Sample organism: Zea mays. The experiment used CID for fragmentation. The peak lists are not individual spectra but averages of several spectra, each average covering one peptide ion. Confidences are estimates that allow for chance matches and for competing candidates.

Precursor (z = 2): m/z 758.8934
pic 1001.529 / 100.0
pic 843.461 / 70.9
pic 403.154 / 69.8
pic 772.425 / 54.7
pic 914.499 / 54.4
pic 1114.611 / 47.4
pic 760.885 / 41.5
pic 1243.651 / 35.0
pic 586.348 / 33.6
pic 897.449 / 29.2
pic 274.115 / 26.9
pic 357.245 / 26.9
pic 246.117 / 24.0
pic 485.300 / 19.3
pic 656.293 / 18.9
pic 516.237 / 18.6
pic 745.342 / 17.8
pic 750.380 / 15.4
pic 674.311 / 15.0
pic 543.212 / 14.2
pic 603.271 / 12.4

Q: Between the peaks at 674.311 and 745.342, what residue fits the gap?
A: The distance between the peaks is 71.031, which fits the residue mass of alanine (A), 71.037.

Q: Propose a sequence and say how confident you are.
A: SWELSAAWTGAPIK
Confidence: 99%

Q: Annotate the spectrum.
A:
m/z 1001.529: y10
m/z 843.461: y8
m/z 403.154: b3
m/z 772.425: y7
m/z 914.499: y9
m/z 1114.611: y11
m/z 1243.651: y12
m/z 586.348: y6
m/z 274.115: b2
m/z 357.245: y3
m/z 246.117: a2
m/z 485.300: y5
m/z 656.293: b6-18
m/z 516.237: b4
m/z 745.342: b7
m/z 674.311: b6
m/z 603.271: b5